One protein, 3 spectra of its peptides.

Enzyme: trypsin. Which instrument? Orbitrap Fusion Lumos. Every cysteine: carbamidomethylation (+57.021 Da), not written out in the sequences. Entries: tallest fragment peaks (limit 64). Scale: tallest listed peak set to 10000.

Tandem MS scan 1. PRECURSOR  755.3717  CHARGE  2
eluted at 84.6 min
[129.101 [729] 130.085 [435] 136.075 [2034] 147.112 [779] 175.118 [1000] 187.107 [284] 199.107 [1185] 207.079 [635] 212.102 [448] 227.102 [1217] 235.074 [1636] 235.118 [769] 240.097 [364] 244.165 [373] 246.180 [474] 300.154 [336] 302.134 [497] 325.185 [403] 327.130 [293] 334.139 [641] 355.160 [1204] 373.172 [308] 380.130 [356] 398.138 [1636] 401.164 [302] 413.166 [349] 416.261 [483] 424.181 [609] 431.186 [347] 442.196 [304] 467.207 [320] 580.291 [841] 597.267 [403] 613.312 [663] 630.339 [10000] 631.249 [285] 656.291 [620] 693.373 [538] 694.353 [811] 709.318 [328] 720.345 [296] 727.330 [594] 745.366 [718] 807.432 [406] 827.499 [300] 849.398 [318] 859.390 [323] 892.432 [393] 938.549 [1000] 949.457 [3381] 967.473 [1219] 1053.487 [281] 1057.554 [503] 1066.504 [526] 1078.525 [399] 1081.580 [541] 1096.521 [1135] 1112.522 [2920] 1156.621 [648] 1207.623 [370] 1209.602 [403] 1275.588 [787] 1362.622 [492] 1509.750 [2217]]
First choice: VSNLECIYDQLR (0.99)
Assigned peaks: 136.08 = immonium Y | 175.12 = y1 | 187.11 = b2 | 416.26 = y3 | 694.35 = y5 | 807.43 = y6 | 949.46 = y7-H2O | 967.47 = y7 | 1096.52 = y8 | 1209.60 = y9
Further peaks fit a co-eluting peptide: M(ox)SYYGFDPNLMR (2+), giving 235.07 = b2 | 398.14 = b3 | 630.34 = y5 | 745.37 = y6 | 892.43 = y7 | 1112.52 = y9 | 1275.59 = y10 | 1362.62 = y11

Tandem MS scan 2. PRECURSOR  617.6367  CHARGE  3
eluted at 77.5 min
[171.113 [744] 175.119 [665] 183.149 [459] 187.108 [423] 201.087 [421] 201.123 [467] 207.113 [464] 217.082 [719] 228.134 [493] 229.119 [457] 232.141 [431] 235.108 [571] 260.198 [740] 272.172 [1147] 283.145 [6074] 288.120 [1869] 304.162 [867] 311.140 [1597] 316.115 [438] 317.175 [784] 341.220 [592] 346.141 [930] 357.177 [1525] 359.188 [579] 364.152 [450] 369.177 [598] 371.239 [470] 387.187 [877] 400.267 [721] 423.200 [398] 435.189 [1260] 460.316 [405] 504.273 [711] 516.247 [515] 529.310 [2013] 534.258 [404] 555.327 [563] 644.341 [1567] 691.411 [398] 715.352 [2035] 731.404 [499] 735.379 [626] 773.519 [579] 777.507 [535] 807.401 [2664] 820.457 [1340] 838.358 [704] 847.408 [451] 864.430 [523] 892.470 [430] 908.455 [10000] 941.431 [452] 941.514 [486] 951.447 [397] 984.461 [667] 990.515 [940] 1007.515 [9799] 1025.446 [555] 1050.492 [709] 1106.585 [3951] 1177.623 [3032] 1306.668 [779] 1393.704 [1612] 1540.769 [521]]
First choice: FYFSEAVVTYDEKPR (0.99)
Assigned peaks: 171.11 = int. AV | 175.12 = y1 | 201.09 = int. EA | 201.12 = int. VT | 207.11 = int. FS-CO | 217.08 = int. SE | 235.11 = int. FS | 272.17 = y2 | 283.15 = a2 | 288.12 = int. SEA | 311.14 = b2 | 346.14 = int. FSE-H2O | 364.15 = int. FSE | 387.19 = int. SEAV | 400.27 = y3 | 435.19 = int. FSEA | 529.31 = y4 | 644.34 = y5 | 807.40 = y6 | 908.46 = y7 | 1007.52 = y8 | 1106.59 = y9 | 1177.62 = y10 | 1306.67 = y11 | 1393.70 = y12 | 1540.77 = y13

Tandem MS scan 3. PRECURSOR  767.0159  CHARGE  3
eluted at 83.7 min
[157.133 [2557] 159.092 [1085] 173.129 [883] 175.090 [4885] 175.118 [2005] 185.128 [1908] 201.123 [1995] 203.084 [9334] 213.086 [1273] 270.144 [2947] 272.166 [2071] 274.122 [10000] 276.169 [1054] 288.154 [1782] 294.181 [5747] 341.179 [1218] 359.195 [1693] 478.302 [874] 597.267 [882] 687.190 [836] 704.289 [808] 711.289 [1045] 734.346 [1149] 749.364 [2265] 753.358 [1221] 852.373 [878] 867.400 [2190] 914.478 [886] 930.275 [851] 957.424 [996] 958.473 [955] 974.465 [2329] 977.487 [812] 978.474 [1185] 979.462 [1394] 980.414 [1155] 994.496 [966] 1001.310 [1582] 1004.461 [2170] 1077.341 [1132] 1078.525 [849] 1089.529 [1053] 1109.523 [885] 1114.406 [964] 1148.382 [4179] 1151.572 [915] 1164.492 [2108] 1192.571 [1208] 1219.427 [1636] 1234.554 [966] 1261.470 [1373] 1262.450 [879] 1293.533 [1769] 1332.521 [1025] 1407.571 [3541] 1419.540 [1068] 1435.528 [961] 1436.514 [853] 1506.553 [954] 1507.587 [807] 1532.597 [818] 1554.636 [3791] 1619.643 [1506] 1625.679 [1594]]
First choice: MAAISSLAFNECHNCDAIFK (0.99)
Assigned peaks: 157.13 = int. AI-CO | 173.13 = int. IS-CO | 175.09 = a2 | 185.13 = int. AI | 201.12 = int. IS | 203.08 = b2 | 270.14 = int. ISS-H2O | 274.12 = b3 | 276.17 = y2-H2O | 288.15 = int. ISS | 294.18 = y2 | 478.30 = y4 | 704.29 = y11^2 | 753.36 = y6 | 867.40 = y7 | 1004.46 = y8 | 1164.49 = y9 | 1293.53 = y10 | 1407.57 = y11 | 1554.64 = y12 | 1625.68 = y13

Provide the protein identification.
Uncharacterized protein (g.22145, A0A1B6GCI3, Cuerna arida).